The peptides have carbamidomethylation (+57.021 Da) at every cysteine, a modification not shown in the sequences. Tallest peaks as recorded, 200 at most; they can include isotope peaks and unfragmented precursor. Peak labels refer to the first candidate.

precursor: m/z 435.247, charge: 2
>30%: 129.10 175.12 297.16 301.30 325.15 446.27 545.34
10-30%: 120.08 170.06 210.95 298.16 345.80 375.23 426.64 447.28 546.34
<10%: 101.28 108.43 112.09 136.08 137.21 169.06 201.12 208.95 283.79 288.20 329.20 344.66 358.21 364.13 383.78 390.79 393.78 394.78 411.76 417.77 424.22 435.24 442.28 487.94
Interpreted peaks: 175.12: y1 | 288.20: y2 | 375.23: y3 | 446.27: y4 | 545.34: y5 | 169.06: b2 | 325.15: b4 | 424.22: b5 | 358.21: y3-NH3 | 297.16: a4 | 201.12: int. SL | 112.09: imm R-NH3 | 298.16: a4 M+1 | 447.28: y4 M+1 | 546.34: y5 M+1
Peptide call: (pyro)-QGGVVASLR
Probability: 0.99
Theoretical neutral mass: 868.4767 Da; Backbone bonds with an ion: 6 of 8; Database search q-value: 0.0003; Protein's organism: Homo sapiens; Observed mass: 868.479 Da; Residues whose order the peaks leave open: Q1-G2, G3-V4

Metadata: The sample analysed here came from Homo sapiens. The sample: material: articular cartilage; clinical group: normal (Collins grade 0-1); treatment: no treatment; time: 21 days culture; medium: low-glucose phenol red-free DMEM. The digesting enzyme was trypsin. Setup: Q Exactive HF-X, HCD.